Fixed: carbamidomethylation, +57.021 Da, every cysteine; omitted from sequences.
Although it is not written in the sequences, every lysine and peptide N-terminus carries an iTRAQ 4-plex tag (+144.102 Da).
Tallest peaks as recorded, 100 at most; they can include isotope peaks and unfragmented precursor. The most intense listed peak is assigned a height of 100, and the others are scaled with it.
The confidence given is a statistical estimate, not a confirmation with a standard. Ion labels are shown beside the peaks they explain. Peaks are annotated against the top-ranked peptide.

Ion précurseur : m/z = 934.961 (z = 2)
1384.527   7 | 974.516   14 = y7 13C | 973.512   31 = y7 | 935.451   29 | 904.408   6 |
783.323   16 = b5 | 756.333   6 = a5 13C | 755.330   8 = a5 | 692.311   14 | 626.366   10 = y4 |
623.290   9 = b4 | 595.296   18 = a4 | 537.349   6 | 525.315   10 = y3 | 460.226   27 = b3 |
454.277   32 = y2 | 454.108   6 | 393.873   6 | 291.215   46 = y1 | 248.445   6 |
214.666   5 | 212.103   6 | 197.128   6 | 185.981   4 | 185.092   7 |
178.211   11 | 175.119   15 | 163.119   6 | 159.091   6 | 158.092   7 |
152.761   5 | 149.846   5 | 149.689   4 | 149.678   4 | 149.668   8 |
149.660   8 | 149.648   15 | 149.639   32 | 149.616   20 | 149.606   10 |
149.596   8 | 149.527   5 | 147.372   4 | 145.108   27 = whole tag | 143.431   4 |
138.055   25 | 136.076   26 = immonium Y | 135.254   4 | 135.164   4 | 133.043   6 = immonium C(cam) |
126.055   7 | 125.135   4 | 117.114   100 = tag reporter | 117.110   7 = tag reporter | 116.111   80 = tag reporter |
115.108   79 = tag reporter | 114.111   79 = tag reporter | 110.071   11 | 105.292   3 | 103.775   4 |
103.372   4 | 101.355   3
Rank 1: NSNYCLPSYTAYK
Assignment confidence: 99%
Modified residues: only the fixed ones; Molecular formula: C78[13C]6H125N19[15N]2O25S; Monoisotopic mass: 1867.9018 Da; Matched intensity: 64%; From protein: Ubiquitin carboxyl-terminal hydrolase 15 (Usp15, Q8R5H1)

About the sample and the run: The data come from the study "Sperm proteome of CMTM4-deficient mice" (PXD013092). Material from Mus musculus was analysed. Recorded for this sample: material: sperm; itraq mix: Cmtm4 knockout and wild type. The digestion used trypsin. MS instrument: Q Exactive.